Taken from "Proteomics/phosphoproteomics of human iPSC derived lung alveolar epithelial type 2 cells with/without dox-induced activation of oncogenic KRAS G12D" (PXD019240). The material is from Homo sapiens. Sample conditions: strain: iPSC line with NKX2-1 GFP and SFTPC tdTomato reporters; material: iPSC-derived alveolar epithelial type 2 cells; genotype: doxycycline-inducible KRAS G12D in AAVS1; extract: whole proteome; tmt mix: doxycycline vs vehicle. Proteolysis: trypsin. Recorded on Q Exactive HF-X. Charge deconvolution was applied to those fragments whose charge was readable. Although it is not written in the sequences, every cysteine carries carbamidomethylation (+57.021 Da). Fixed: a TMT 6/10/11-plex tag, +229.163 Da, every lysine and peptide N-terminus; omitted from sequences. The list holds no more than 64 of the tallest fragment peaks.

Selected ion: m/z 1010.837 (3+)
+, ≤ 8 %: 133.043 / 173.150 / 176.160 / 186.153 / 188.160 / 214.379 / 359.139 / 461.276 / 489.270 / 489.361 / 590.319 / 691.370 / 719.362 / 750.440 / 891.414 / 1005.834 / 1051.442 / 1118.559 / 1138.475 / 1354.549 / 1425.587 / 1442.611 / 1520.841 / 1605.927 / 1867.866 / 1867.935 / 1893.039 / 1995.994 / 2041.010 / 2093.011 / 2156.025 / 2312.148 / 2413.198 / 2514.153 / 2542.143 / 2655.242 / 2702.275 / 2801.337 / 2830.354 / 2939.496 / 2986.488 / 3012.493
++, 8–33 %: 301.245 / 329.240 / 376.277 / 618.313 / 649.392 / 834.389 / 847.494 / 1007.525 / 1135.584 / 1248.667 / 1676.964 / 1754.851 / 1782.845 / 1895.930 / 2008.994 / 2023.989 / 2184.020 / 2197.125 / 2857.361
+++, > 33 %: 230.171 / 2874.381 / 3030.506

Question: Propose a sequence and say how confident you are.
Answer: VCETDGCSSEAKLQCPTCIK [firm]

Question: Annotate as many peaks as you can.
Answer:
376.277 y1+
489.361 y2+
649.392 y3+
750.440 y4+
847.494 y5+
1007.525 y6+
1135.584 y7+
1248.667 y8+
1605.927 y9+
1676.964 y10+
1893.039 y12+
2197.125 y15+
2312.148 y16+
2413.198 y17+
2702.275 y19+
329.240 b1+
489.270 b2+
618.313 b3+
719.362 b4+
834.389 b5+
891.414 b6+
1051.442 b7+
1138.475 b8+
1354.549 b10+
1425.587 b11+
1782.845 b12+
1895.930 b13+
2023.989 b14+
2184.020 b15+
2542.143 b18+
2655.242 b19+
1118.559 y7-NH3+
301.245 a1+
461.276 a2+
590.319 a3+
691.370 a4+
1754.851 a12+
1867.935 a13+
1995.994 a14+
2156.025 a15+
2514.153 a18+
3030.506 p+
359.139 internal CPT
133.043 Imm-C(cam)
230.171 intact tag

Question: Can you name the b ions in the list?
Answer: b1, b2, b3, b4, b5, b6, b7, b8, b10, b11, b12, b13, b14, b15, b18 and b19.